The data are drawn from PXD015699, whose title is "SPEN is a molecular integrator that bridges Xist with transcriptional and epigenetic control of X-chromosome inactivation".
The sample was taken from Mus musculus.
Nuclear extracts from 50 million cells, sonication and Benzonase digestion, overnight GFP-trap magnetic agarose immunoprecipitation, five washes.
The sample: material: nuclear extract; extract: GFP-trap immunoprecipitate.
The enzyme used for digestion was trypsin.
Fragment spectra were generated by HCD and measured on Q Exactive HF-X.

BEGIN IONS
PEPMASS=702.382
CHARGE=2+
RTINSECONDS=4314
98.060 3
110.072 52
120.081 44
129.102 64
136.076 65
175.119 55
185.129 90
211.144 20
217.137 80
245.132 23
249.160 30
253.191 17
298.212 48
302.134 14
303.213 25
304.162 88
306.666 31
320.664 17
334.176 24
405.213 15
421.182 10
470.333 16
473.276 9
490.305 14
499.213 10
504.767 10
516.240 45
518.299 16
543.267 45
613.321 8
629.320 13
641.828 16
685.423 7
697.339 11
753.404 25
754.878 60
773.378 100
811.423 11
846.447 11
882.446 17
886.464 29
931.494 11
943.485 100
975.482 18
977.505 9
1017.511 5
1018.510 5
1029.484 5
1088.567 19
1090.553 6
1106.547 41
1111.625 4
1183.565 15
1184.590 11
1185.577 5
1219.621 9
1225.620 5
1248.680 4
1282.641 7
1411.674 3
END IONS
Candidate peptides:
#1 LALYGLGSIPDER [0.99]
PTMs: none
Chemical formula: C63H102N16O20
Theoretical neutral mass: 1402.7456 Da
Matched intensity: 50%
Observed mass: 1402.749 Da
Ions assigned: {"175.12": "y1+", "304.16": "y2+", "516.24": "y4+", "629.32": "y5+", "773.38": "y7+", "886.46": "y8+", "943.49": "y9+", "1106.55": "y10+", "1219.62": "y11+", "185.13": "b2+", "298.21": "b3+", "518.30": "b5+", "499.21": "y4-NH3+", "490.31": "a5+", "211.14": "int(IP)", "334.18": "int(LYG)", "405.21": "int(ALYG)", "136.08": "immonium Y"}
Probable co-eluting peptide: AREWPLETAELPEGHLEDWLEKR, charge 4, m/z 701.86; its peaks: y2+ 303.21, b4+ 543.27, b6+ 753.40, y6+ 846.45, b7+ 882.45, y8+ 1088.57